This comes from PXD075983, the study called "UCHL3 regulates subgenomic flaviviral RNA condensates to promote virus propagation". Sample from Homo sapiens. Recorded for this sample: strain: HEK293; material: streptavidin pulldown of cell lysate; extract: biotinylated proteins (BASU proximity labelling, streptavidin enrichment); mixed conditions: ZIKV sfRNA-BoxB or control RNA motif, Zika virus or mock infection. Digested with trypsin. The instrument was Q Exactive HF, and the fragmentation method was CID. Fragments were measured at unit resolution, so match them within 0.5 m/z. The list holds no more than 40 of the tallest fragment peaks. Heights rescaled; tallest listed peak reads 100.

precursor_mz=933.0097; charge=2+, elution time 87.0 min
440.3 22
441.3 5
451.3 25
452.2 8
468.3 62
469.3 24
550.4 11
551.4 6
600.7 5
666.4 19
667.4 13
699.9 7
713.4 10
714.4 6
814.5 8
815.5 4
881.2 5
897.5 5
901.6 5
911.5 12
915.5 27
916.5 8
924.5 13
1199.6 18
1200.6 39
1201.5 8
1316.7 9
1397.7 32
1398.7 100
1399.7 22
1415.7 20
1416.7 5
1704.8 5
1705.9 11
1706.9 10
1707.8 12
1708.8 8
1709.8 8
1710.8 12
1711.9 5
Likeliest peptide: [TMTpro]-YPTPC[Carbamidomethyl]QTYVK[TMTpro] (confidence 99%)
Mods: a TMTpro tag on the N-terminus, carbamidomethylation on C5 and a TMTpro tag on K10; Chemical formula: C73[13C]14H135N15[15N]4O23S; Calculated mass: 1864.0050 Da; Error: -0.1 ppm; Intensity explained: 39%; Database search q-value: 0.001; Protein: Protein KPLCE (KPLCE, Q5T750); Taxon: Homo sapiens
Fragment assignments: 451.3 is y1+, 550.4 is y2+, 713.4 is y3+, 814.5 is y4+, 1199.6 is y7+, 1397.7 is y9+, 699.9 is y9++, 468.3 is b1+, 666.4 is b3+, 440.3 is a1+, 452.2 is y1+ isotope, 469.3 is b1+ isotope, 815.5 is y4+ isotope